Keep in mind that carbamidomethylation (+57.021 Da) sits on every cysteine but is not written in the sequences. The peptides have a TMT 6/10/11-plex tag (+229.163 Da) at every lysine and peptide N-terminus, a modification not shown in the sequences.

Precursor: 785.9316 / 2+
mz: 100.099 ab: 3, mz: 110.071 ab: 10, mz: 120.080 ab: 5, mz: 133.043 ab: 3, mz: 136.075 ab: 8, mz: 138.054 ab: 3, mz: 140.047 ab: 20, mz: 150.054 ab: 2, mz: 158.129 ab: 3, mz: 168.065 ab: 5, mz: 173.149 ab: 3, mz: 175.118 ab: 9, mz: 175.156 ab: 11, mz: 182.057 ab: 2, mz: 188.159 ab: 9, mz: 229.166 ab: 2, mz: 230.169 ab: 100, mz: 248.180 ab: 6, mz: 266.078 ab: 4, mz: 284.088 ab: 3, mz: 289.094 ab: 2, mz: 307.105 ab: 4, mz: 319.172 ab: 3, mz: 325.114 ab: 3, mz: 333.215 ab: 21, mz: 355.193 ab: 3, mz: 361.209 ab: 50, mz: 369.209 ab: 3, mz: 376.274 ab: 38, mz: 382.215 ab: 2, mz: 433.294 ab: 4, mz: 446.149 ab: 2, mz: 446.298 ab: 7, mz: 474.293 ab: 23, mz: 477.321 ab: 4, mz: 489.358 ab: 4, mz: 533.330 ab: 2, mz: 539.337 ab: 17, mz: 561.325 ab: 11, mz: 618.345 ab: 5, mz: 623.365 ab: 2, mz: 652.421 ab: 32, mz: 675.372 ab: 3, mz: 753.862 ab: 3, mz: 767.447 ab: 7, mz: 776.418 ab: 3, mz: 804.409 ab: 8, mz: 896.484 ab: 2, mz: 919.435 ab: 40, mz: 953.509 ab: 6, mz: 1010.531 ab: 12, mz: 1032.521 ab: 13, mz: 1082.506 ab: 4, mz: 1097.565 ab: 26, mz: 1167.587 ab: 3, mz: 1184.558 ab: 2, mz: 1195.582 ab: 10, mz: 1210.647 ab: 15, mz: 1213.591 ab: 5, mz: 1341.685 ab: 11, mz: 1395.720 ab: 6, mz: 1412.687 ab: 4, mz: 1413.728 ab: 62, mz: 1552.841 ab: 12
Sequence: MISGGEDLYK (99%)
Intensity explained: 65%
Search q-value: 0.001
From protein: Uncharacterized protein (NEMVEDRAFT_v1g239814, A7RPN4)
Position in protein: 258-267
Organism: Nematostella vectensis
Precursor neutral mass: 1569.849 Da
Cleavage: one end was not made by the enzyme
Order taken from the database: none
Peak annotations: Y immonium (136.075), cleaved tag (230.169), a1 (333.215), b1 (361.209), y1 (376.274), a2 (446.298), b2 (474.293), a3 (533.330), y2 (539.337), b3 (561.325), b4 (618.345), y3 (652.421), b5 (675.372), y4 (767.447), a6 (776.418), b6 (804.409), y5 (896.484), b7 (919.435), y6 (953.509), y7 (1010.531), b8 (1032.521), y8 (1097.565), a9 (1167.587), b9 (1195.582), y9 (1210.647)

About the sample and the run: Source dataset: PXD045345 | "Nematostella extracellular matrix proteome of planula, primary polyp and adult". Sample origin: Nematostella vectensis. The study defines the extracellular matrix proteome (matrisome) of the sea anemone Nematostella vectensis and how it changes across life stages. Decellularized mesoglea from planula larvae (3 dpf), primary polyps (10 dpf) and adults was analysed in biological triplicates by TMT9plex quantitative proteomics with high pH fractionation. The digest was prepared with trypsin. Mass spectrometer used: Q Exactive.